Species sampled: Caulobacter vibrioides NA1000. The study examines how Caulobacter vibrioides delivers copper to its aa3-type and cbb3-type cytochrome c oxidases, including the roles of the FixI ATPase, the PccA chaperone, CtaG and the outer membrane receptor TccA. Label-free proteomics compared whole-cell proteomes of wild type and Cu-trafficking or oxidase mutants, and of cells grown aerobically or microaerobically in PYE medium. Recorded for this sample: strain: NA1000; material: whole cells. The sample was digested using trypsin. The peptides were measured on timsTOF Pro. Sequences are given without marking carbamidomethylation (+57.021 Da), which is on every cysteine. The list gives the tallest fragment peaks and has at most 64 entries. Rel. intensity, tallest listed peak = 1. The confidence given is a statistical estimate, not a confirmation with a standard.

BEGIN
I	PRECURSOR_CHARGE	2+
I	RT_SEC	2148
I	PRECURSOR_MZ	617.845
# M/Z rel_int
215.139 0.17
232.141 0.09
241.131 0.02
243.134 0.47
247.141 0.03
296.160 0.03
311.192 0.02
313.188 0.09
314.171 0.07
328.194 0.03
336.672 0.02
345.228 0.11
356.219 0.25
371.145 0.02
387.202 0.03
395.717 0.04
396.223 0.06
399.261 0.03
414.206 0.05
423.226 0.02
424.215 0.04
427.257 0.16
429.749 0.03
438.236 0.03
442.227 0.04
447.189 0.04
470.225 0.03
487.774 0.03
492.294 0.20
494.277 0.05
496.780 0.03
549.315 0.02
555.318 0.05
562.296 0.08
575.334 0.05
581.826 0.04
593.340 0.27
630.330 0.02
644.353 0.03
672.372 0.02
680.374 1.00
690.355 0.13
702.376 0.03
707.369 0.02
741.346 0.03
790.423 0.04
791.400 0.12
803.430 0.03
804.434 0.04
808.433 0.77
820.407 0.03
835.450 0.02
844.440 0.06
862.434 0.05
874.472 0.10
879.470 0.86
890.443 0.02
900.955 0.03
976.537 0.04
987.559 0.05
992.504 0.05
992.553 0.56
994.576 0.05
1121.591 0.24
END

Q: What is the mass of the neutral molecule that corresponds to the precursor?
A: Result 1233.675 Da; calc: (m/z − 1.00728) × 2.

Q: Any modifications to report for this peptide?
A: No modifications to list.

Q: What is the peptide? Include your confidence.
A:
1) IELAQSTFIGR, 99%

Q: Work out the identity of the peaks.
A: 680.374 is y6+; 879.470 is y8+; 808.433 is y7+; 992.553 is y9+; 243.134 is b2+; 593.340 is y5+; 356.219 is b3+; 1121.591 is y10+; 492.294 is y4+; 215.139 is a2+; 427.257 is b4+; 791.400 is y7-NH3+; 345.228 is y3+; 232.141 is y2+; 313.188 is int LAQ; 314.171 is int ELA; 555.318 is b5+; 575.334 is y5-H2O+; 790.423 is y7-H2O+; 395.717 is y7-H2O++; 442.227 is int ELAQ; 496.780 is y9++; 296.160 is int ELA-H2O; 399.261 is a4+; 487.774 is y9-H2O++
Apparently also in the isolation window: FVIALQNTATR, charge 2, m/z 617.35; its peaks: 562.296 is y5+; 690.355 is y6+; 874.472 is y8+; 987.559 is y9+